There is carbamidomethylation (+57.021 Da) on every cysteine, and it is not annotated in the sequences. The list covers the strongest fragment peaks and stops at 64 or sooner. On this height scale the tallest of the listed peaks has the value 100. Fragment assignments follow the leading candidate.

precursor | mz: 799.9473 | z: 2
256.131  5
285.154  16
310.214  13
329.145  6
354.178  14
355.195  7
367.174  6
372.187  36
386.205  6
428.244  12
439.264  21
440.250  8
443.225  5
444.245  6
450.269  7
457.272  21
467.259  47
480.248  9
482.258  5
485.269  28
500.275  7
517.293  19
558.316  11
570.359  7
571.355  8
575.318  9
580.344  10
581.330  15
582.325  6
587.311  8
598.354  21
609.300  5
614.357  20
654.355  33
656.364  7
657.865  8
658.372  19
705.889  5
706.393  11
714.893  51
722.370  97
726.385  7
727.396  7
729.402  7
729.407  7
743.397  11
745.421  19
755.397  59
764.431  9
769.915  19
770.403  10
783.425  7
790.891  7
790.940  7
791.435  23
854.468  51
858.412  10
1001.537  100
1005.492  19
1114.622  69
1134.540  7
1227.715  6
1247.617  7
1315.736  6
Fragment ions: 285.15 b3, 354.18 b4-H2O, 367.17 int(THQ), 372.19 b4, 457.27 a5, 467.26 b5-H2O, 485.27 b5, 500.28 y4-NH3, 517.29 y4, 570.36 a6, 580.34 b6-H2O, 581.33 b6-NH3, 598.35 b6, 614.36 y10++, 654.36 y5, 657.87 y11++, 705.89 y12-H2O++, 714.89 y12++, 745.42 b7, 755.40 y6, 764.43 y13++, 790.94 precursor-H2O++, 791.44 precursor-NH3++, 854.47 y7, 1001.54 y8, 1114.62 y9, 1227.72 y10
Best match: AVNSLLFVTHQLEK (0.99)
Modified residues: none
Molecular formula: C73H119N19O21
Theoretical neutral mass: 1597.8828 Da
Bond coverage: 10 of 13

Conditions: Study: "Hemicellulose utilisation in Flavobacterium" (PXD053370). This sample is of Flavobacterium sp. F52 origin. Sample conditions: strain: DSM2064 (UW101); material: whole cells; medium: minimal A medium with glucose. The proteins were cleaved with trypsin. Which instrument? Orbitrap Fusion.